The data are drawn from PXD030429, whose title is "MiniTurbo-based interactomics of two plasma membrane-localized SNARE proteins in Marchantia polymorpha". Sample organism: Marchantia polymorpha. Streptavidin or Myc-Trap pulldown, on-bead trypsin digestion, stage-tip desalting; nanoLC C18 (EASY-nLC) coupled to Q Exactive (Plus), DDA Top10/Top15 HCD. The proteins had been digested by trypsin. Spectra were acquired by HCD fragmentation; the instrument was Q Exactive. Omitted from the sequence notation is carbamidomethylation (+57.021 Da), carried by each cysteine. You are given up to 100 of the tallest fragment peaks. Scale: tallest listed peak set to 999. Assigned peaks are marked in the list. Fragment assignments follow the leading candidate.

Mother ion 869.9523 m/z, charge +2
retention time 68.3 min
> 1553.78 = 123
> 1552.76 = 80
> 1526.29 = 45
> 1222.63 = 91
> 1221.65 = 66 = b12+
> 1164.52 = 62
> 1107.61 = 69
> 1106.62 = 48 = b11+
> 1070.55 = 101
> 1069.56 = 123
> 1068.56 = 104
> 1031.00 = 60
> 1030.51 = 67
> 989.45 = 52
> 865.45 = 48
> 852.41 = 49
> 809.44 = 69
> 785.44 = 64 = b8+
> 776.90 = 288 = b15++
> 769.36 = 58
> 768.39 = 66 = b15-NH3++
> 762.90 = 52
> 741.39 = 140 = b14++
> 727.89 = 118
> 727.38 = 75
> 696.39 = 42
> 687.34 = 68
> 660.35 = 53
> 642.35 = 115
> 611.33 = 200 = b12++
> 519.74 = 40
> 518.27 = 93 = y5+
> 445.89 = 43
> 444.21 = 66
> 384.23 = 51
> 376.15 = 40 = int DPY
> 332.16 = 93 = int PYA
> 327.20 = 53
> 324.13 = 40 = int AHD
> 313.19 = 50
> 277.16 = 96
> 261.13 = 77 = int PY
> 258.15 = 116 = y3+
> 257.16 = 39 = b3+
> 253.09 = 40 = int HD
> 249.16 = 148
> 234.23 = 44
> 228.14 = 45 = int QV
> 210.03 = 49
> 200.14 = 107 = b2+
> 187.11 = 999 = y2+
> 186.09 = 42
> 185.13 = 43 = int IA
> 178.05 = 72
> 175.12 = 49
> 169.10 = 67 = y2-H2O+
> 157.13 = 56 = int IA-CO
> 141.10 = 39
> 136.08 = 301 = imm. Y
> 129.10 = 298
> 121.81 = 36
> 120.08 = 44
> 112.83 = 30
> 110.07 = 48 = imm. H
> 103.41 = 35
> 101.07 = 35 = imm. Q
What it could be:
- AKGLGMQVIAHDPYAPA (85%)
PTMs: none; Calculated monoisotopic mass: 1737.8872 Da; Precursor error: +1.6 ppm; Explained intensity: 51%; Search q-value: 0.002; Residues the ladder does not order: A1-K2, L4-V8, I9-H11, P13-Y14, P16-A17